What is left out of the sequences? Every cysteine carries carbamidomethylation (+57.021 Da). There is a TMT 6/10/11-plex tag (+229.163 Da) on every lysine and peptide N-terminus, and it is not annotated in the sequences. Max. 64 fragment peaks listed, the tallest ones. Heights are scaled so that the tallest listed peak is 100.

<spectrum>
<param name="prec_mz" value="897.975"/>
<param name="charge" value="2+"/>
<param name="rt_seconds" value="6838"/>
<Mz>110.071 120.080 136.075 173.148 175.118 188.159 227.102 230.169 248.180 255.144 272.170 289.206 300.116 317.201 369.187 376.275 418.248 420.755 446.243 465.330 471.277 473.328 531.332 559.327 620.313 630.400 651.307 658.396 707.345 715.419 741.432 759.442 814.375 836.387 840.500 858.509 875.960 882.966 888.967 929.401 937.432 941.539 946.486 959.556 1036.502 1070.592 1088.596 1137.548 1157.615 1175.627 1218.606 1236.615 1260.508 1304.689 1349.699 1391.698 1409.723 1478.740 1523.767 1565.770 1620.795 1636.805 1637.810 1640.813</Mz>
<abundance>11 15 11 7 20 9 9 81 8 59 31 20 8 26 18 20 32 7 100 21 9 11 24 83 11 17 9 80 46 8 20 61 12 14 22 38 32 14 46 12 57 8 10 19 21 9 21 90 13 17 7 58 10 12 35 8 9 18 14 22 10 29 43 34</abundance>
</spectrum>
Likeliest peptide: SELVTVTESFSNPR (prob. 0.99)
Modifications: only the fixed ones
Elemental formula: C75[13C]4H128N19[15N]O27
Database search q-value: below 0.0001
Protein match: Platelet endothelial cell adhesion molecule (PECAM1, A0ABI7ZV61)
Protein positions: 224-237
Species: Felis catus
Order not shown by the fragments: F10-S11
Peak annotations:
immonium F: 120.080
y1: 175.118
intact tag: 230.169
y2-NH3: 255.144
y2: 272.170
a1: 289.206
b1: 317.201
y3-NH3: 369.187
a2: 418.248
b2: 446.243
a3: 531.332
b3: 559.327
y5: 620.313
a4: 630.400
b4: 658.396
y6: 707.345
b5-H2O: 741.432
b5: 759.442
y7: 836.387
b6-H2O: 840.500
b6: 858.509
prec-H2O^2+: 888.967
y8: 937.432
b7-H2O: 941.539
b7: 959.556
y9: 1036.502
b8-H2O: 1070.592
b8: 1088.596
y10: 1137.548
b9-H2O: 1157.615
b9: 1175.627
y11-H2O: 1218.606
y11: 1236.615
b10-H2O: 1304.689
y12: 1349.699
b11: 1409.723
y13: 1478.740
b12: 1523.767

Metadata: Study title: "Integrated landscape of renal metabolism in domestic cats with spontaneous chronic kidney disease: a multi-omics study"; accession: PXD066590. Sample organism: Felis catus. Experimental condition: material: kidney cortex. The enzyme used for digestion was trypsin. Analysis was carried out on Orbitrap Fusion Lumos.